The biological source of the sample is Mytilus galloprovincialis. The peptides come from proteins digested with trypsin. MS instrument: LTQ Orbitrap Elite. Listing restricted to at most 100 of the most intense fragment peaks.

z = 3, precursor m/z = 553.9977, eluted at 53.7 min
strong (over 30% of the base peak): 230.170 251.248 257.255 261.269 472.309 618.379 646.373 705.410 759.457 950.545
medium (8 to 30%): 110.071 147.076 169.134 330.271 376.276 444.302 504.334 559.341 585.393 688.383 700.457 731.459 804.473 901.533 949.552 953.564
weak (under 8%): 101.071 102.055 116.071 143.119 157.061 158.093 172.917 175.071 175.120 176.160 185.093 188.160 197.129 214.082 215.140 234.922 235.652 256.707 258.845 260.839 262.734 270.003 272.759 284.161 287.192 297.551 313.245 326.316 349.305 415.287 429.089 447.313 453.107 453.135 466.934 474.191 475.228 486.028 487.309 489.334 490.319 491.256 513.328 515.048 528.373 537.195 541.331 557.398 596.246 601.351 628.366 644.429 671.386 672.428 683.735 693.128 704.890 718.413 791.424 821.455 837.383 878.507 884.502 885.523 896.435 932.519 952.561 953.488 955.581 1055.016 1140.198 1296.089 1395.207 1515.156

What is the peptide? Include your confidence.
SSGGK(tmt)LPVSNQK(tmt)
Conf.: 99%

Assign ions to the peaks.
101.071: imm(Q), 147.076: a2, 157.061: b2-18, 175.071: b2, 214.082: b3-18, 230.170: cleaved tag, 284.161: int(PVS), 376.276: y1, 472.309: int(GGK(tmt)), 487.309: y2-17, 504.334: y2, 528.373: int(GK(tmt)L), 559.341: int(SGGK(tmt)), 585.393: int(GGK(tmt)L), 601.351: y3-17, 618.379: y3, 628.366: b5-18, 646.373: b5, 688.383: y4-17, 705.410: y4, 731.459: a6, 759.457: b6, 804.473: y5, 884.502: y6-17, 901.533: y6, 955.581: b8

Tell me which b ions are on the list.
b2, b5, b6 and b8.